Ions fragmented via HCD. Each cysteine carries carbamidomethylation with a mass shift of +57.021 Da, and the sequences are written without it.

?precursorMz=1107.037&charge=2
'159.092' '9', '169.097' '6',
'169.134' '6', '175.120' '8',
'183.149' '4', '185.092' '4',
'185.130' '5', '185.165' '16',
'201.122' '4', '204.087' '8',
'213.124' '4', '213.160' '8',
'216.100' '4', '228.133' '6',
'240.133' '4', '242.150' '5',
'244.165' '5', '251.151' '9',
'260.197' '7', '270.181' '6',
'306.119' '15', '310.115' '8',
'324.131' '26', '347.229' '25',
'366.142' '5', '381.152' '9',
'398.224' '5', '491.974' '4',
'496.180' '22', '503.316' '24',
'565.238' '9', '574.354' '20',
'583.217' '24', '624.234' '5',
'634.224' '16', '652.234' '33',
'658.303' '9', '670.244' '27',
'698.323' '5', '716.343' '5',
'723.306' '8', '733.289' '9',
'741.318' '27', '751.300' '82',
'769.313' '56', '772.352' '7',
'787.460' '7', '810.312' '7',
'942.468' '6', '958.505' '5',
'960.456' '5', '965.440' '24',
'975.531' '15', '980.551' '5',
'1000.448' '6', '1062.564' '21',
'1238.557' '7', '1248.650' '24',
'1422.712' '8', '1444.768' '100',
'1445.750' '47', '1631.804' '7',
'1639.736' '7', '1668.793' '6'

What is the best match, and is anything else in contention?
GEHGDSSVPVWSGMNVAGVSLK
Est. probability: 0.99
Close rivals: none close

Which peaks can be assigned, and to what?
260.197	y2
347.229	y3
503.316	y5
574.354	y6
787.460	y8
975.531	y10
1062.564	y11
1248.650	y12
1444.768	y14
324.131	b3
381.152	b4
496.180	b5
583.217	b6
670.244	b7
769.313	b8
965.440	b10
1238.557	b12
1639.736	b16
958.505	y10-NH3
306.119	b3-H2O
652.234	b7-H2O
751.300	b8-H2O
741.318	a8
201.122	internal SL
228.133	internal VAG
310.115	internal HGD
658.303	internal PVWSGM
159.092	Imm-W

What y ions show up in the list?
y2, y3, y5, y6, y8, y10, y11, y12 and y14.

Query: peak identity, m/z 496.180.
mz=496.180; ion=b5; description=the first 5 residues (GEHGD), charge 1+

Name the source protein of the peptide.
L-lactate dehydrogenase A chain (LDHA, P00338), residues 191 to 212.

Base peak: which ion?
m/z 1444.768 corresponds to y14, i.e. the last 14 residues (PVWSGMNVAGVSLK), charge 1+.